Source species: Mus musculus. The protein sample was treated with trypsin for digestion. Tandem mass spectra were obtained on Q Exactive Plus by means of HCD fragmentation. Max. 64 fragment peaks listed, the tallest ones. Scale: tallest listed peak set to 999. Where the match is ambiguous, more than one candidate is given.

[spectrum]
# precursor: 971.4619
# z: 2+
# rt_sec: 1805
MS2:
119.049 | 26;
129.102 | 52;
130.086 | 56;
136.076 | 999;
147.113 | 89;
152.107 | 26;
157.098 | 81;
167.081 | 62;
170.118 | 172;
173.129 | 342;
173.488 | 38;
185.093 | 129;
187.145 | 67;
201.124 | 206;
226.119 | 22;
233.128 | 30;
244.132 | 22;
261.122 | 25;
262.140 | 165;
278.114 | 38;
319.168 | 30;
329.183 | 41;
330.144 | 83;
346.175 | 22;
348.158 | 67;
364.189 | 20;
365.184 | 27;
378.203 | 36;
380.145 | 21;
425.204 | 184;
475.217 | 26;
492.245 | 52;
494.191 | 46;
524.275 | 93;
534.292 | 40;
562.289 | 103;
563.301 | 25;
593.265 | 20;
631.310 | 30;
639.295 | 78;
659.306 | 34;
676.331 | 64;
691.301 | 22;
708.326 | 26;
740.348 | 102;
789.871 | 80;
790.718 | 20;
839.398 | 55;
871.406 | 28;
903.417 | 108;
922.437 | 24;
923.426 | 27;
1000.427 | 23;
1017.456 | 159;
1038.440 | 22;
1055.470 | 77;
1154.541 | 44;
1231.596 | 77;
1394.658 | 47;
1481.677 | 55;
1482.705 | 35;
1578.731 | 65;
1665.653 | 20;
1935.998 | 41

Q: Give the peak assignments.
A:
- y1, 147.11
- y2, 262.14
- y3, 425.20
- y4, 524.28
- y5, 639.30
- y6, 740.35
- y7, 903.42
- y8, 1017.46
- y9, 1231.60
- y10, 1394.66
- y11, 1481.68
- y12, 1578.73
- y12++, 789.87
- y13++, 871.41
- b2, 201.12
- b3, 364.19
- y1-H2O, 129.10
- y1-NH3, 130.09
- y2-H2O, 244.13
- y8-NH3, 1000.43
- b3-H2O, 346.18
- a2, 173.13
- int(PS-CO), 157.10
- int(PS-H2O), 167.08
- int(PS), 185.09
- int(YP-CO), 233.13
- int(YP), 261.12
- int(NY), 278.11
- int(K[+86.0368]N), 329.18
- int(YPS-H2O), 330.14
- int(YPS), 348.16
- int(YK[+86.0368]), 378.20
- int(YTD), 380.15
- int(YK[+86.0368]N), 492.25
- int(NYTD), 494.19
- int(PSYK[+86.0368]), 562.29
- int(PSYK[+86.0368]N), 676.33
- int(PSYK[+86.0368]NY), 839.40
- imm(Y), 136.08

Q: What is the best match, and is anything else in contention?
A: SLYPSYK[+86.0368]NYTDVYDK
ID confidence: 0.90